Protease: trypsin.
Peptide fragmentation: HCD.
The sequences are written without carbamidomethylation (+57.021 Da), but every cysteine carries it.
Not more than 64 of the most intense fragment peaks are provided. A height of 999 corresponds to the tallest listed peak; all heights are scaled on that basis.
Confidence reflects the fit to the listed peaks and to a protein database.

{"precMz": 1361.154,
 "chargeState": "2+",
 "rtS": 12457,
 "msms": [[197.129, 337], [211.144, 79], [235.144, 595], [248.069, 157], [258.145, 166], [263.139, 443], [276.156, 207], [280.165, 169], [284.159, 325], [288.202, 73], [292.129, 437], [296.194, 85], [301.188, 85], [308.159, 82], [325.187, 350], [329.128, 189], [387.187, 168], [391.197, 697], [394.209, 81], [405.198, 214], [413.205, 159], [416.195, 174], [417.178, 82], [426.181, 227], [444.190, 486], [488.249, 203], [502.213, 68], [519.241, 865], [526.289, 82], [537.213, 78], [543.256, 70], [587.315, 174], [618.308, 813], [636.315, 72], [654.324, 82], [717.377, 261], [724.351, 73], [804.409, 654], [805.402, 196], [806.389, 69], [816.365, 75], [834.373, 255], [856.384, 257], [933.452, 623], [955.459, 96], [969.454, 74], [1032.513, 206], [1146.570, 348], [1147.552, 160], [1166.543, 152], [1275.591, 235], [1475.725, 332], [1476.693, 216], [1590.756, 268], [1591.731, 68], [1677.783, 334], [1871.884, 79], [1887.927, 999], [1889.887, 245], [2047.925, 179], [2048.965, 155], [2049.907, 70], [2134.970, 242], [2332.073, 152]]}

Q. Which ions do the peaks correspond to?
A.
mz,ion
276.156,y2+
405.198,y3+
519.241,y4+
618.308,y5+
717.377,y6+
804.409,y7+
933.452,y8+
1032.513,y9+
1146.570,y10+
1275.591,y11+
1475.725,y13+
1590.756,y14+
1677.783,y15+
1887.927,y17+
2047.925,y18+
2134.970,y19+
263.139,b2+
391.197,b3+
488.249,b4+
587.315,b5+
834.373,b7+
258.145,y2-H2O+
387.187,y3-H2O+
502.213,y4-NH3+
816.365,b7-H2O+
235.144,a2+
806.389,a7+
197.129,PV internal
211.144,PL internal
248.069,SC internal
284.159,PVS internal
292.129,YQ internal
325.187,QPV internal
413.205,PLSD internal
444.190,PVSC internal
526.289,PLSDL internal
654.324,PVSCPL internal

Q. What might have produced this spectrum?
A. {"VYQPVSCPLSDLSENVESVVNEEK": "very strong"}

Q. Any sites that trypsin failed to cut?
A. Zero missed sites.

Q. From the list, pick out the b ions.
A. b2, b3, b4, b5 and b7.